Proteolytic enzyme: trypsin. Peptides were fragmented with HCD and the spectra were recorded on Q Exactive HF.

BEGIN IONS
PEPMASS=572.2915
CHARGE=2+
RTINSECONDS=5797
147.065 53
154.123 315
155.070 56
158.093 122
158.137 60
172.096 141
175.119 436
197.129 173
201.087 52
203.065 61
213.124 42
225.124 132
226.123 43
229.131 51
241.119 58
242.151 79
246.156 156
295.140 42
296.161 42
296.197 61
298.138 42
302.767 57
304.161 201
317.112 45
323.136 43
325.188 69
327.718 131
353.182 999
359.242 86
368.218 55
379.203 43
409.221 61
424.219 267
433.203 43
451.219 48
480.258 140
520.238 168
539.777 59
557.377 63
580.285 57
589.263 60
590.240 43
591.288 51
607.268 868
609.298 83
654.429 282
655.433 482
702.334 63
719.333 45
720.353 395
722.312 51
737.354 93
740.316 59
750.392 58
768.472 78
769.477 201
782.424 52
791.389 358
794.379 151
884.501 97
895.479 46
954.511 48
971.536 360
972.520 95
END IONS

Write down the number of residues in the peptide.
10 amino acid residues.

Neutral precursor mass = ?
Mass (neutral) 1142.568 Da, computed as (m/z − 1.00728) × 2.

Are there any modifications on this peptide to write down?
Yes, the peptide bears cyclisation to pyroglutamate on the N-terminus.

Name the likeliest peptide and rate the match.
  (-17.03)-QLQALSSEER [90%]

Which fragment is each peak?
175.119 -> y1, 304.161 -> y2, 433.203 -> y3, 520.238 -> y4, 607.268 -> y5, 720.353 -> y6, 791.389 -> y7, 225.124 -> b2, 353.182 -> b3, 424.219 -> b4, 158.093 -> y1-NH3, 589.263 -> y5-H2O, 590.240 -> y5-NH3, 451.219 -> y8-H2O^2+, 197.129 -> a2, 325.188 -> a3, 242.151 -> LQ internal

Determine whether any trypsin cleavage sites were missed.
It has none.